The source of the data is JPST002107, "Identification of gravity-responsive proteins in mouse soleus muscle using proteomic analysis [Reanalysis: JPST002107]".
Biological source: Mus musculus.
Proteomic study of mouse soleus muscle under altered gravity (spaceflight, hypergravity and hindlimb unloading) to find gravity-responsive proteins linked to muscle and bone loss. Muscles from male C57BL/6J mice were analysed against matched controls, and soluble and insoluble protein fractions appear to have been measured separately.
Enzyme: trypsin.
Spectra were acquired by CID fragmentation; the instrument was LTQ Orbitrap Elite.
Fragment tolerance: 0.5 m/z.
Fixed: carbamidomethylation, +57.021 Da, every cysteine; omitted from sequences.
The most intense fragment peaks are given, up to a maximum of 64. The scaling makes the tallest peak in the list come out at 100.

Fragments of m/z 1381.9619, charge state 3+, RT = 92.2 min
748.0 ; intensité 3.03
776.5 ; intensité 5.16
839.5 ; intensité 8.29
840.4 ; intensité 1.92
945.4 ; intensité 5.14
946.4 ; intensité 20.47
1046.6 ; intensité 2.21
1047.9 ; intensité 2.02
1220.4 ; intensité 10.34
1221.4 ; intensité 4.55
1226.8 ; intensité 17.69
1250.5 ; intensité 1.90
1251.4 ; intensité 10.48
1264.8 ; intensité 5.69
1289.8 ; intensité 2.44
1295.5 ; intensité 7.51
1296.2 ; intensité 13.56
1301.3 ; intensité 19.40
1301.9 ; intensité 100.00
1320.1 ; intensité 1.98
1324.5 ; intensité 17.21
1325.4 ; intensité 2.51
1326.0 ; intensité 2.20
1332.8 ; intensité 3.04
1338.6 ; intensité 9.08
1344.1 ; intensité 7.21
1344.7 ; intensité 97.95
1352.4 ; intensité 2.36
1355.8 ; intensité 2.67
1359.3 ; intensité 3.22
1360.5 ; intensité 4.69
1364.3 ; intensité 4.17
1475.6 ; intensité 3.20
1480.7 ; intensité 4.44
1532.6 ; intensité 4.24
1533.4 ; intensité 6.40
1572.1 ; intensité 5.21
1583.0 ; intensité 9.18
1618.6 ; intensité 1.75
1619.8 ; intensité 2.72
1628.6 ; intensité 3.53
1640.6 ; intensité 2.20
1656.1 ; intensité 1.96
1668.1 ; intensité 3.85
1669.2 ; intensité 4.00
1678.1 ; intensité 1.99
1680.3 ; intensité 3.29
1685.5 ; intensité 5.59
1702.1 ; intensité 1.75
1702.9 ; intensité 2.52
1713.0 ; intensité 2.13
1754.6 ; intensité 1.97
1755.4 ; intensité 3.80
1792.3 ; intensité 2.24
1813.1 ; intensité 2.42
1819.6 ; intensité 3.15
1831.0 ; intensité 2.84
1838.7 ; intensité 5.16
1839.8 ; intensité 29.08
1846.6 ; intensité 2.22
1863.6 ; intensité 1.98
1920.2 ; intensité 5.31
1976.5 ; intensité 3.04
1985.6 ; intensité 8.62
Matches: unidentified
Measured neutral mass: 4142.864 Da